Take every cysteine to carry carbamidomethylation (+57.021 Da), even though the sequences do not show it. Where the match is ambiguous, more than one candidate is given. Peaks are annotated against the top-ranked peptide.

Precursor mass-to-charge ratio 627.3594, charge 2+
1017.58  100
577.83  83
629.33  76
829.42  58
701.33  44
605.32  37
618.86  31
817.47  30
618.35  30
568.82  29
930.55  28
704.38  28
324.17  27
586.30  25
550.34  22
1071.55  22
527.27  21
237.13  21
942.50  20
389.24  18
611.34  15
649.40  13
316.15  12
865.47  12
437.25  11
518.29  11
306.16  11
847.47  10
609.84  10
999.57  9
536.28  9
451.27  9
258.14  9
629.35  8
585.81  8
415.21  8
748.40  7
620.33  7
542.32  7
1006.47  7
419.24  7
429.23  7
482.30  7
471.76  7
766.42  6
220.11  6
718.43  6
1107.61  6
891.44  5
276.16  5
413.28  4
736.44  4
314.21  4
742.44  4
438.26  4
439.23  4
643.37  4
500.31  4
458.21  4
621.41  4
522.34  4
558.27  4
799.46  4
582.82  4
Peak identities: y_2 = 276.16 | y_3 = 389.24 | y_4 = 518.29 | y_5 = 605.32 | y_6 = 704.38 | y_7 = 817.47 | y_8 = 930.55 | y_9 = 1017.58 | y_10 2+ = 577.83 | b_2 = 237.13 | b_3 = 324.17 | b_4 = 437.25 | b_5 = 550.34 | b_6 = 649.40 | b_7 = 736.44 | b_8 = 865.47 | b_10 = 1107.61 | y_2-H2O = 258.14 | y_7-H2O = 799.46 | y_9-H2O = 999.57 | y_10-H2O 2+ = 568.82 | b_3-H2O = 306.16 | b_4-H2O = 419.24 | b_7-H2O = 718.43 | b_8-H2O = 847.47 | a_5 = 522.34 | a_6 = 621.41 | precursor-H2O 2+ = 618.35 | internal SLL = 314.21 | internal VSE = 316.15 | internal LVSE = 429.23 | internal HSLL = 451.27 | precursor-H2O 2+ iso1 = 618.86
Top candidate: VHSLLVSELEK - very high
Mods: none | Calculated mass: 1252.7027 Da | Precursor mass error: +1.2 ppm | Intensity explained: 60% | Backbone bonds with an ion: 10 of 10 | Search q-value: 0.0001 | Precursor neutral mass: 1252.704 Da | Order taken from the database: none

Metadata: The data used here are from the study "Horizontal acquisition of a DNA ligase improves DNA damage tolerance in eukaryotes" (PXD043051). Taxonomy: Adineta vaga. Sample details: material: whole animal soluble protein extract. Proteins were cut into peptides with trypsin. Instrument = timsTOF Pro.